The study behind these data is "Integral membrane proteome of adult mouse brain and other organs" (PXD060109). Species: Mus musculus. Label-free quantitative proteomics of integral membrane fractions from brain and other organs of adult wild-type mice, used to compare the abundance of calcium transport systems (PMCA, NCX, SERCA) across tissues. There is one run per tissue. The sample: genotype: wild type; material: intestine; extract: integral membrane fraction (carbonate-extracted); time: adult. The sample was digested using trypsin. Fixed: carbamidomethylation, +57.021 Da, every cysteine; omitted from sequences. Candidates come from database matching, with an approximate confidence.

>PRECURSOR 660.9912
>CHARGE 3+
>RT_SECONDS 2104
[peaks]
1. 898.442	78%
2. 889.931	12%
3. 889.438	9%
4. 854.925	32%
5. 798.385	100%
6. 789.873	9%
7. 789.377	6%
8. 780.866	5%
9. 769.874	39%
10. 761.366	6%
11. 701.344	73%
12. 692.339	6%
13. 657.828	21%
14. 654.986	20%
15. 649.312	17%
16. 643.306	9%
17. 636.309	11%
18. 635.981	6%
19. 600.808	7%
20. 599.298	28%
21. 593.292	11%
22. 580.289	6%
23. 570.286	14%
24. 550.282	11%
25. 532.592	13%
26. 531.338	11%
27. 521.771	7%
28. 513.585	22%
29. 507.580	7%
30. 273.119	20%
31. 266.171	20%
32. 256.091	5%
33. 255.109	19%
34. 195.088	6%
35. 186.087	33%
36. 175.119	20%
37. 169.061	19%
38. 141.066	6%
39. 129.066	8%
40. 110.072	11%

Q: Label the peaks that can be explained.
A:
798.385: y15(2+)
898.442: y17(2+)
701.344: y13(2+)
769.874: y14(2+)
186.087: b2
854.925: y16(2+)
599.298: y17(3+)
657.828: y12(2+)
266.171: y4(2+)
273.119: b3
654.986: precursor-H2O(3+)
175.119: y1
169.061: b2-NH3
255.109: b3-H2O
570.286: y16(3+)
889.931: y17-NH3(2+)
110.072: imm H
531.338: y4
550.282: y10(2+)
889.438: y17-H2O(2+)
789.873: y15-NH3(2+)
600.808: y11(2+)
521.771: y9(2+)
195.088: internal GH
789.377: y15-H2O(2+)
692.339: y13-H2O(2+)
761.366: y14-NH3(2+)
580.289: b6
256.091: b3-NH3

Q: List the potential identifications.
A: GQSLGHSNTGPGNQDSLRR
Assignment confidence: 99%
Alternative assignments: n/a